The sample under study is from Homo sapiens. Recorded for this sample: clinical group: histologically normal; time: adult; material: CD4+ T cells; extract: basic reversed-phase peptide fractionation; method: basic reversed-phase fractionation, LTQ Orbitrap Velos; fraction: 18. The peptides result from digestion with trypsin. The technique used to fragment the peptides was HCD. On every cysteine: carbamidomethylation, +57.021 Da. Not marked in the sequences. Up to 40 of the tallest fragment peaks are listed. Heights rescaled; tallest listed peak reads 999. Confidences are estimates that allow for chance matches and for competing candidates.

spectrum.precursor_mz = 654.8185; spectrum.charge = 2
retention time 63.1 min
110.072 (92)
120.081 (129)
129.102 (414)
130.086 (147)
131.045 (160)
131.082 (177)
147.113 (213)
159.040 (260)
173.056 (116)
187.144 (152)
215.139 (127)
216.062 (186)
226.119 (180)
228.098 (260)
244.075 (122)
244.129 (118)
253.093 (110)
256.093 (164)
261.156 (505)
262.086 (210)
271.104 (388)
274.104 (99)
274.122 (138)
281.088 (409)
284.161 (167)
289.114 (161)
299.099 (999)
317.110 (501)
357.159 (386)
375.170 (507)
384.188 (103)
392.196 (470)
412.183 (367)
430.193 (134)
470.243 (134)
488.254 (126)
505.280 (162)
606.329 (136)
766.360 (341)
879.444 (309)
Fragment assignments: 147.11: y1 +K, 261.16: y2 +N, 392.20: y3 +M, 505.28: y4 +L, 606.33: y5 +T, 766.36: y6 +C, 879.44: y7 +L, 159.04: b1 +[Carbamyl]-D, 216.06: b2 +G, 317.11: b3 +T, 430.19: b4 +I, 129.10: y1-H2O, 130.09: y1-NH3, 244.13: y2-NH3, 375.17: y3-NH3, 488.25: y4-NH3, 299.10: b3-H2O, 412.18: b4-H2O, 131.05: a1, 289.11: a3, 187.14: internal TI-CO, 215.14: internal TI, 244.08: internal CT-H2O, 262.09: internal CT, 274.12: internal LC
Proposed peptides:
* [Carbamyl]-DGTILCTLMNK: confident
Modified residues: carbamylation on the N-terminus
Calculated monoisotopic mass: 1307.6214 Da
Mass error: +0.8 ppm
Share of listed intensity explained: 71%
Bonds covered: 10 of 10
Protein match: Calponin-2 (CNN2, Q99439)
Observed mass: 1307.622 Da
Order taken from the database: none